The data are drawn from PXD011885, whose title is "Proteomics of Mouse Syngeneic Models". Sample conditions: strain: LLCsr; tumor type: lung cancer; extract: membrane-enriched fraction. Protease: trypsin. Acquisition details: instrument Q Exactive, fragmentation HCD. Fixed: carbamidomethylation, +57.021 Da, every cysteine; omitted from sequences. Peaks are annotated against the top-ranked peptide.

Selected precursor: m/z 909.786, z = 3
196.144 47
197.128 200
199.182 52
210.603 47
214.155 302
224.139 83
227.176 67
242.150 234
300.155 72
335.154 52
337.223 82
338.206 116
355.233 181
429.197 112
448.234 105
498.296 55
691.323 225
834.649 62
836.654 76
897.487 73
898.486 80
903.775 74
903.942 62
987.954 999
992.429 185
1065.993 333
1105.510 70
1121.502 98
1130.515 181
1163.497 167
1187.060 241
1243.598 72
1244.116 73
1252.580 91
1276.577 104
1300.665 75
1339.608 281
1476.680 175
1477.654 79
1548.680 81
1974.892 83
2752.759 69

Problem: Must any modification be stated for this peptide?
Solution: No, none.

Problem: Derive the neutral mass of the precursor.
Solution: Using (m/z − 1.00728) × 3, the mass is 2726.336 Da.

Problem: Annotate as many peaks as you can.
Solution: internal VP = 197.128, internal LL-CO = 199.182, a_2 = 214.155, b_2-H2O = 224.139, internal LL = 227.176, b_2 = 242.150, internal LEG = 300.155, y_2 = 335.154, b_3-H2O = 337.223, b_3-NH3 = 338.206, b_3 = 355.233, y_3 = 448.234, y_5 = 691.323, parent-H2O+++ = 903.775, y_16++ = 987.954, y_7 = 992.429, y_18++ = 1065.993, y_8 = 1105.510, y_19-H2O++ = 1121.502, y_19++ = 1130.515, y_20++ = 1187.060, y_21++ = 1243.598, y_9 = 1252.580, y_10 = 1339.608, y_11 = 1476.680, y_16 = 1974.892

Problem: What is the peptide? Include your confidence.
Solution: QLLLEGVPVACAHSFIWDQDICR - firm

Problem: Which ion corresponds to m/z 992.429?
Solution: The peak at m/z 992.429 belongs to y_7, i.e. the last 7 residues (WDQDICR), charge 1+.